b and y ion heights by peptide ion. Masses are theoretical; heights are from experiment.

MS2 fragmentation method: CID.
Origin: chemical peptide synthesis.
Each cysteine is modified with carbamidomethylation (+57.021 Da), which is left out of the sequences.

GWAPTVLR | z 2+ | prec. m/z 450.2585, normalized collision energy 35
> m=175.119 h=1 <y1>
> m=244.108 h=48 <b2>
> m=288.203 h=2 <y2>
> m=293.190 h=9 <y5^2>
> m=315.145 h=48 <b3>
> m=328.708 h=12 <y6^2>
> m=387.271 h=1 <y3>
> m=412.198 h=1 <b4>
> m=421.748 h=1 <y7^2>
> m=488.319 h=1 <y4>
> m=513.246 h=1 <b5>
> m=585.372 h=100 <y5>
> m=612.314 h=2 <b6>
> m=656.409 h=64 <y6>
> m=725.398 h=1 <b7>

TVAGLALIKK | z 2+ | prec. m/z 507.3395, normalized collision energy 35
> m=147.113 h=1 <y1>
> m=201.123 h=22 <b2>
> m=272.160 h=4 <b3>
> m=275.208 h=6 <y2>
> m=286.710 h=1 <y5^2>
> m=329.182 h=1 <b4>
> m=343.252 h=1 <y6^2>
> m=371.763 h=2 <y7^2>
> m=388.292 h=4 <y3>
> m=407.281 h=65 <y8^2>
> m=434.287 h=1 <b9^2>
> m=442.266 h=2 <b5>
> m=456.816 h=6 <y9^2>
> m=501.376 h=1 <y4>
> m=513.303 h=1 <b6>
> m=572.413 h=18 <y5>
> m=626.387 h=3 <b7>
> m=685.497 h=6 <y6>
> m=739.471 h=3 <b8>
> m=742.519 h=24 <y7>
> m=813.556 h=100 <y8>
> m=867.566 h=1 <b9>
> m=912.624 h=1 <y9>

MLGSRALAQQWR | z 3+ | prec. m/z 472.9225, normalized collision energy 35
> m=175.119 h=1 <y1>
> m=181.103 h=1 <y2^2>
> m=245.132 h=6 <b2>
> m=245.132 h=6 <y3^2>
> m=273.147 h=1 <b5^2>
> m=302.153 h=1 <b3>
> m=308.665 h=1 <b6^2>
> m=309.161 h=1 <y4^2>
> m=344.680 h=1 <y5^2>
> m=361.198 h=1 <y2>
> m=365.207 h=1 <b7^2>
> m=389.185 h=1 <b4>
> m=400.726 h=1 <b8^2>
> m=401.222 h=1 <y6^2>
> m=464.755 h=1 <b9^2>
> m=489.257 h=1 <y3>
> m=514.791 h=1 <y8^2>
> m=528.785 h=1 <b10^2>
> m=545.286 h=1 <b5>
> m=558.307 h=1 <y9^2>
> m=586.818 h=100 <y10^2>
> m=616.324 h=1 <b6>
> m=617.315 h=1 <y4>
> m=621.824 h=1 <b11^2>
> m=643.360 h=26 <y11^2>
> m=688.353 h=1 <y5>
> m=729.408 h=1 <b7>
> m=800.445 h=1 <b8>
> m=801.437 h=1 <y6>
> m=872.474 h=1 <y7>
> m=928.503 h=1 <b9>
> m=1056.562 h=1 <b10>

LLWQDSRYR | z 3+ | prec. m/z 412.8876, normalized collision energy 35
> m=175.119 h=2 <y1>
> m=227.175 h=15 <b2>
> m=291.161 h=17 <y4^2>
> m=348.675 h=2 <y5^2>
> m=413.255 h=1 <b3>
> m=450.240 h=1 <b7^2>
> m=494.283 h=1 <y3>
> m=505.744 h=100 <y7^2>
> m=531.772 h=1 <b8^2>
> m=541.313 h=2 <b4>
> m=562.286 h=12 <y8^2>
> m=581.315 h=1 <y4>
> m=656.340 h=3 <b5>
> m=696.342 h=1 <y5>
> m=743.372 h=1 <b6>

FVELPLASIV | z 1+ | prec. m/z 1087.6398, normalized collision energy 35
> m=318.202 h=1 <y3>
> m=376.187 h=1 <b3>
> m=389.239 h=1 <y4>
> m=489.271 h=3 <b4>
> m=502.324 h=1 <y5>
> m=586.324 h=2 <b5>
> m=599.376 h=31 <y6>
> m=699.408 h=7 <b6>
> m=712.460 h=9 <y7>
> m=770.445 h=33 <b7>
> m=841.503 h=3 <y8>
> m=857.477 h=37 <b8>
> m=940.571 h=1 <y9>
> m=970.561 h=100 <b9>

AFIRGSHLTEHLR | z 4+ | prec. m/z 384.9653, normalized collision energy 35
> m=142.425 h=1 <y3^3>
> m=144.605 h=1 <y2^2>
> m=175.119 h=2 <y1>
> m=185.440 h=1 <y4^3>
> m=213.135 h=3 <y3^2>
> m=219.113 h=5 <b2>
> m=219.122 h=5 <y5^3>
> m=244.653 h=1 <b4^2>
> m=256.817 h=1 <y6^3>
> m=257.142 h=1 <b7^3>
> m=273.163 h=1 <b5^2>
> m=277.656 h=1 <y4^2>
> m=288.203 h=6 <y2>
> m=294.836 h=1 <b8^3>
> m=302.503 h=3 <y7^3>
> m=316.679 h=1 <b6^2>
> m=328.180 h=4 <y5^2>
> m=328.519 h=4 <b9^3>
> m=332.197 h=1 <b3>
> m=371.533 h=3 <b10^3>
> m=384.722 h=1 <y6^2>
> m=385.209 h=1 <b7^2>
> m=402.555 h=4 <y10^3>
> m=425.262 h=4 <y3>
> m=440.249 h=100 <y11^3>
> m=441.751 h=1 <b8^2>
> m=453.251 h=3 <y7^2>
> m=488.298 h=1 <b4>
> m=489.272 h=50 <y12^3>
> m=492.275 h=1 <b9^2>
> m=496.767 h=1 <y8^2>
> m=525.278 h=1 <y9^2>
> m=545.319 h=1 <b5>
> m=554.305 h=4 <y4>
> m=556.796 h=2 <b10^2>
> m=603.329 h=1 <y10^2>
> m=625.325 h=1 <b11^2>
> m=632.352 h=1 <b6>
> m=655.352 h=7 <y5>
> m=659.871 h=1 <y11^2>
> m=733.405 h=1 <y12^2>
> m=768.436 h=1 <y6>
> m=769.410 h=1 <b7>
> m=882.494 h=1 <b8>
> m=1049.549 h=1 <y9>

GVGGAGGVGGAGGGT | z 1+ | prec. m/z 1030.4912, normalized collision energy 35
> m=291.130 h=1 <y4>
> m=342.177 h=1 <b5>
> m=362.167 h=1 <y5>
> m=399.199 h=3 <b6>
> m=419.188 h=2 <y6>
> m=456.220 h=3 <b7>
> m=476.210 h=18 <y7>
> m=555.289 h=10 <b8>
> m=575.278 h=10 <y8>
> m=612.310 h=6 <b9>
> m=632.300 h=13 <y9>
> m=669.331 h=6 <b10>
> m=689.321 h=37 <y10>
> m=740.369 h=21 <b11>
> m=760.358 h=10 <y11>
> m=797.390 h=11 <b12>
> m=817.380 h=15 <y12>
> m=854.411 h=15 <b13>
> m=874.401 h=100 <y13>
> m=911.433 h=23 <b14>
> m=973.470 h=1 <y14>

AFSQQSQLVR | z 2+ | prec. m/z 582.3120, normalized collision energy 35
> m=175.119 h=21 <y1>
> m=219.113 h=17 <b2>
> m=274.187 h=30 <y2>
> m=306.145 h=8 <b3>
> m=365.714 h=1 <y6^2>
> m=387.271 h=34 <y3>
> m=429.743 h=10 <y7^2>
> m=434.203 h=8 <b4>
> m=473.259 h=100 <y8^2>
> m=515.330 h=22 <y4>
> m=546.793 h=7 <y9^2>
> m=562.262 h=30 <b5>
> m=602.362 h=68 <y5>
> m=649.294 h=10 <b6>
> m=730.421 h=58 <y6>
> m=777.353 h=14 <b7>
> m=858.479 h=17 <y7>
> m=890.437 h=23 <b8>
> m=945.511 h=59 <y8>
> m=989.505 h=54 <b9>
> m=1092.580 h=1 <y9>

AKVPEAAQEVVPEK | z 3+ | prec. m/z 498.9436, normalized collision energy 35
> m=147.113 h=1 <y1>
> m=187.108 h=1 <y3^2>
> m=200.139 h=21 <b2>
> m=236.642 h=1 <y4^2>
> m=263.155 h=1 <b5^2>
> m=276.155 h=2 <y2>
> m=286.176 h=3 <y5^2>
> m=299.208 h=21 <b3>
> m=334.192 h=35 <b7^2>
> m=350.697 h=7 <y6^2>
> m=373.208 h=100 <y3>
> m=396.261 h=4 <b4>
> m=398.222 h=69 <b8^2>
> m=414.727 h=63 <y7^2>
> m=450.245 h=13 <y8^2>
> m=462.743 h=65 <b9^2>
> m=472.277 h=66 <y4>
> m=485.764 h=9 <y9^2>
> m=512.277 h=59 <b10^2>
> m=525.303 h=9 <b5>
> m=550.285 h=6 <y10^2>
> m=561.811 h=63 <b11^2>
> m=571.345 h=67 <y5>
> m=596.340 h=23 <b6>
> m=598.812 h=45 <y11^2>
> m=610.338 h=5 <b12^2>
> m=648.346 h=51 <y12^2>
> m=667.377 h=42 <b7>
> m=674.859 h=15 <b13^2>
> m=700.388 h=73 <y6>
> m=795.436 h=12 <b8>
> m=828.446 h=19 <y7>
> m=899.483 h=1 <y8>
> m=924.479 h=9 <b9>
> m=970.520 h=1 <y9>
> m=1023.547 h=5 <b10>
> m=1122.615 h=1 <b11>
> m=1219.668 h=1 <b12>

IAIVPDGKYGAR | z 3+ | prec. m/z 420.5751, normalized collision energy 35
> m=152.092 h=1 <y3^2>
> m=175.119 h=1 <y1>
> m=185.128 h=11 <b2>
> m=233.624 h=1 <y4^2>
> m=246.156 h=1 <y2>
> m=298.213 h=2 <b3>
> m=303.178 h=1 <y3>
> m=326.182 h=13 <y6^2>
> m=383.696 h=1 <y7^2>
> m=397.281 h=2 <b4>
> m=432.222 h=16 <y8^2>
> m=466.241 h=1 <y4>
> m=479.274 h=1 <b9^2>
> m=481.756 h=9 <y9^2>
> m=494.334 h=1 <b5>
> m=507.785 h=1 <b10^2>
> m=538.298 h=100 <y10^2>
> m=573.817 h=24 <y11^2>
> m=594.336 h=1 <y5>
> m=609.361 h=2 <b6>
> m=651.357 h=1 <y6>
> m=666.382 h=1 <b7>
> m=766.384 h=1 <y7>
> m=794.477 h=1 <b8>
> m=863.437 h=1 <y8>
> m=962.505 h=1 <y9>

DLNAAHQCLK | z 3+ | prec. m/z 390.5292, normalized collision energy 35
> m=147.113 h=1 <y1>
> m=210.617 h=1 <y3^2>
> m=229.118 h=14 <b2>
> m=260.197 h=1 <y2>
> m=274.647 h=1 <y4^2>
> m=311.651 h=1 <b6^2>
> m=343.161 h=3 <b3>
> m=343.176 h=3 <y5^2>
> m=375.680 h=2 <b7^2>
> m=378.695 h=40 <y6^2>
> m=414.198 h=14 <b4>
> m=414.213 h=14 <y7^2>
> m=420.228 h=1 <y3>
> m=455.695 h=2 <b8^2>
> m=471.235 h=100 <y8^2>
> m=485.235 h=2 <b5>
> m=512.237 h=1 <b9^2>
> m=527.777 h=2 <y9^2>
> m=548.286 h=1 <y4>
> m=622.294 h=1 <b6>
> m=685.345 h=1 <y5>
> m=750.353 h=1 <b7>
> m=756.382 h=1 <y6>
> m=827.419 h=1 <y7>

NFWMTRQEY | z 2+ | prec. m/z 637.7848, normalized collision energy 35
> m=182.081 h=2 <y1>
> m=262.119 h=19 <b2>
> m=298.145 h=1 <y4^2>
> m=311.124 h=3 <y2>
> m=414.189 h=2 <y6^2>
> m=439.182 h=8 <y3>
> m=448.198 h=56 <b3>
> m=482.727 h=7 <b7^2>
> m=507.229 h=15 <y7^2>
> m=547.248 h=100 <b8^2>
> m=579.238 h=13 <b4>
> m=580.763 h=6 <y8^2>
> m=595.283 h=19 <y4>
> m=680.286 h=8 <b5>
> m=696.331 h=37 <y5>
> m=827.372 h=55 <y6>
> m=836.387 h=25 <b6>
> m=964.446 h=17 <b7>
> m=1013.451 h=61 <y7>
> m=1093.488 h=17 <b8>
> m=1160.519 h=1 <y8>

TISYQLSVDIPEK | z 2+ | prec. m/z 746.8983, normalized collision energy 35
> m=215.139 h=2 <b2>
> m=276.155 h=2 <y2>
> m=302.171 h=3 <b3>
> m=373.208 h=100 <y3>
> m=394.213 h=1 <y7^2>
> m=465.234 h=1 <b4>
> m=486.292 h=30 <y4>
> m=514.785 h=2 <y9^2>
> m=593.293 h=8 <b5>
> m=596.316 h=2 <y10^2>
> m=601.319 h=35 <y5>
> m=639.832 h=11 <y11^2>
> m=696.374 h=1 <y12^2>
> m=700.388 h=16 <y6>
> m=706.377 h=15 <b6>
> m=787.420 h=54 <y7>
> m=793.409 h=4 <b7>
> m=892.477 h=5 <b8>
> m=900.504 h=35 <y8>
> m=1007.504 h=27 <b9>
> m=1028.562 h=22 <y9>
> m=1120.589 h=48 <b10>
> m=1191.626 h=10 <y10>
> m=1217.641 h=1 <b11>
> m=1278.658 h=60 <y11>
> m=1346.684 h=5 <b12>